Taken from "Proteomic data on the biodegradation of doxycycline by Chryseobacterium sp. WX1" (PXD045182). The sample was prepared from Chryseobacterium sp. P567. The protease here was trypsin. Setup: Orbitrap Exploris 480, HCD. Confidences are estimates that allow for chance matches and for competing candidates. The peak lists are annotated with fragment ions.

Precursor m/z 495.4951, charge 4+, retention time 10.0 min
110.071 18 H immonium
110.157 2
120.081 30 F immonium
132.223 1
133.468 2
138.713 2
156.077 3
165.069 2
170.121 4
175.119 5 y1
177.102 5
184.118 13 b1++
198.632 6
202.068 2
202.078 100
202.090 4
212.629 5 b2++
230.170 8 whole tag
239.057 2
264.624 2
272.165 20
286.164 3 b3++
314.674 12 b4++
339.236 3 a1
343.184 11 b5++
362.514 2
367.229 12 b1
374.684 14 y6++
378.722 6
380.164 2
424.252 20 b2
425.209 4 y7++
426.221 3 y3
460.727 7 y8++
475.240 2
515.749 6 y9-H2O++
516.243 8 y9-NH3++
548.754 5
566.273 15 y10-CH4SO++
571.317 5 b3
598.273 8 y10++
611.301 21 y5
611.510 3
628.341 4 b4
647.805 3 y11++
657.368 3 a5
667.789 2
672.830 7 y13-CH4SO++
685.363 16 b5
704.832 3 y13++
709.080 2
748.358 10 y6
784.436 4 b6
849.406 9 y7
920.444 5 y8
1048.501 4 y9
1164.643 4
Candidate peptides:
- (tmt)-HGFGGVM(ox)QATHGQHNR, 0.99
Elemental formula: C80[13C]4H128N29[15N]O24S
Error: -1.5 ppm
Intensity explained: 62%
Bonds covered: 13 of 15
Neutral mass: 1977.951 Da